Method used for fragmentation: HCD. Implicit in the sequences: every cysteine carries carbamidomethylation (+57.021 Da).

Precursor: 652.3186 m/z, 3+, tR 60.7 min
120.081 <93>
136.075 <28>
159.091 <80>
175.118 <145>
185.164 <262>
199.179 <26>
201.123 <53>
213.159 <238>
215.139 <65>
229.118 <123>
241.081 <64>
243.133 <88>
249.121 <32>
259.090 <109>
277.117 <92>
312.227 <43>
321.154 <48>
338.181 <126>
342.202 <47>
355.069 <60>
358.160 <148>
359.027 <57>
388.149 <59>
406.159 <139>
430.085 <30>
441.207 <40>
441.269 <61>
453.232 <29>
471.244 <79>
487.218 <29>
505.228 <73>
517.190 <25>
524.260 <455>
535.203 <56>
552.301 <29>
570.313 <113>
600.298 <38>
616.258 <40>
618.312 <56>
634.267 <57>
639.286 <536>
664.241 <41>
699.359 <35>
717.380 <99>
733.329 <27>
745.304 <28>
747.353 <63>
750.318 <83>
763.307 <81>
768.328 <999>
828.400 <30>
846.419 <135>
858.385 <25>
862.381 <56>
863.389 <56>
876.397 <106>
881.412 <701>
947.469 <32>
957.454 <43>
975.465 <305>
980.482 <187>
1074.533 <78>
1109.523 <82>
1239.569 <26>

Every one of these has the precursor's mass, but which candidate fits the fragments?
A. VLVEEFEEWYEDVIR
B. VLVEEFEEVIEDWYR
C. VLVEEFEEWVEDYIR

Candidate B, VLVEEFEEVIEDWYR.

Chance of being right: 99%
Labelled peaks: y1 175.118, y2 338.181, y3 524.260, y4 639.286, y5 768.328, y6 881.412, y6 2+ 441.207, y7 980.482, y8 1109.523, b2 213.159, b3 312.227, b4 441.269, b5 570.313, b6 717.380, b7 846.419, b8 975.465, b9 1074.533, y2-NH3 321.154, y5-H2O 750.318, b5-H2O 552.301, b8-H2O 957.454, a2 185.164, a8 947.469, VE-CO internal 201.123, IE-CO internal 215.139, VE internal 229.118, EE-H2O internal 241.081, IE internal 243.133, EF-CO internal 249.121, EE internal 259.090, EF internal 277.117, LVE internal 342.202, VEE internal 358.160, EEF-H2O internal 388.149, EEF internal 406.159, LVEE internal 471.244, VEEF internal 505.228, EEFE internal 535.203, F immonium 120.081, Y immonium 136.075, W immonium 159.091